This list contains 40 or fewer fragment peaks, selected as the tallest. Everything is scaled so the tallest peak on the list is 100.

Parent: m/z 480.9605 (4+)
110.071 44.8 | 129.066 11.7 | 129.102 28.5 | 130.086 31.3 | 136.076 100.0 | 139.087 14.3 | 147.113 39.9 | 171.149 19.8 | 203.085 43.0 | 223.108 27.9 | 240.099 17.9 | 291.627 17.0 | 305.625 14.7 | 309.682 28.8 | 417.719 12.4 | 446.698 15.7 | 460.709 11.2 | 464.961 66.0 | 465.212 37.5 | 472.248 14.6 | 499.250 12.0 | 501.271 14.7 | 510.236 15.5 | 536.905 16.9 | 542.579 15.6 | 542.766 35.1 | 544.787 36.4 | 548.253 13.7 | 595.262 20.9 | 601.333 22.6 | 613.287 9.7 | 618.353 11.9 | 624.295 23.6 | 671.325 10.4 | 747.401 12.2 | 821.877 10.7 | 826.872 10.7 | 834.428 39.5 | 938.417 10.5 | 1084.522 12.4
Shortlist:
- M(ox)MNGSHYSYSESRVEK (prob. 0.60)
- MM(ox)NGSHYSYSESRVEK (prob. 0.40)
Protein: Parkinson disease protein 7 homolog (Park7, Q99LX0)
Organism: Mus musculus
Observed mass: 1919.813 Da
Labelled peaks (first sequence):
147.113: y1
618.353: y5
309.682: y5^2
747.401: y6
834.428: y7
417.719: y7^2
499.250: y8^2
1084.522: y9
542.766: y9^2
624.295: y10^2
510.236: y13^3
821.877: y14^2
548.253: y14^3
129.102: y1-18
130.086: y1-17
601.333: y5-17
464.961: parent-64^4
472.248: int ESRV
110.071: Imm-H
136.076: Imm-Y
465.212: parent-64^4 iso1

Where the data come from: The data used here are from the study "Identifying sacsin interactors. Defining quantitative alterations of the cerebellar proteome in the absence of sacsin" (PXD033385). The study's record names Homo sapiens and Mus musculus. Sample details: strain: C57BL/6; material: cerebellum; genotype: wild type; extract: whole tissue lysate (8 M urea); method: Orbitrap Exploris 480. For digestion, trypsin was used. Fragmentation mode: HCD.